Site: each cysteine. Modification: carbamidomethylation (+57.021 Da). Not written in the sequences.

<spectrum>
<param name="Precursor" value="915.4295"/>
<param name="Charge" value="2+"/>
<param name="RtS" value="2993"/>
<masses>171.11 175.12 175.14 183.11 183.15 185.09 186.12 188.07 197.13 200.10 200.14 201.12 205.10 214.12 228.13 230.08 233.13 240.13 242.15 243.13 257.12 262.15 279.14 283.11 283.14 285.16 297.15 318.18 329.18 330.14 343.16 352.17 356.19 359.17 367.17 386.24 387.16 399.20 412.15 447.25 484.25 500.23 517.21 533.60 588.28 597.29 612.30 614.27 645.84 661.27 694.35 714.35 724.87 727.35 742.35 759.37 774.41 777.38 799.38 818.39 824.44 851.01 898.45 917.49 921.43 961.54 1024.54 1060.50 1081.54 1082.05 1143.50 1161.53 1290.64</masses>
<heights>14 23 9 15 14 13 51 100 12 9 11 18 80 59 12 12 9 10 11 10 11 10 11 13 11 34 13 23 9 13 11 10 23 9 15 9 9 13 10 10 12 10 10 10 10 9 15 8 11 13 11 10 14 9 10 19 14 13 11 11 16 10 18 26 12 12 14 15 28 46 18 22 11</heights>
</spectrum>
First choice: NVAAQQFGEDTFFGIW 99%
Calculated mass: 1828.8420 Da
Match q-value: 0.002
Protein match: NAD(P)(+)--arginine ADP-ribosyltransferase (ART1, M3YG52)
Specificity: one end was not made by the enzyme
Order taken from the database: N1-V2, G8-T11, F12-G14
What each peak is: {"186.12": "a2", "205.10": "y1", "214.12": "b2", "242.15": "internal-VAA", "285.16": "b3", "318.18": "y2", "356.19": "b4", "399.20": "internal-AAQQ", "484.25": "b5", "612.30": "b6", "742.35": "b7-NH3", "759.37": "b7", "799.38": "b8-NH3", "1143.50": "b11-H2O", "1161.53": "b11"}

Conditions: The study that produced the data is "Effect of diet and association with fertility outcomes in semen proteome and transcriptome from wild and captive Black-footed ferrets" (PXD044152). The sample was obtained from Mustela nigripes. Recorded for this sample: material: semen (pooled by diet group); method: C18 nanoLC 60 min, Orbitrap Exploris 480, data-dependent acquisition. Cleavage enzyme: trypsin.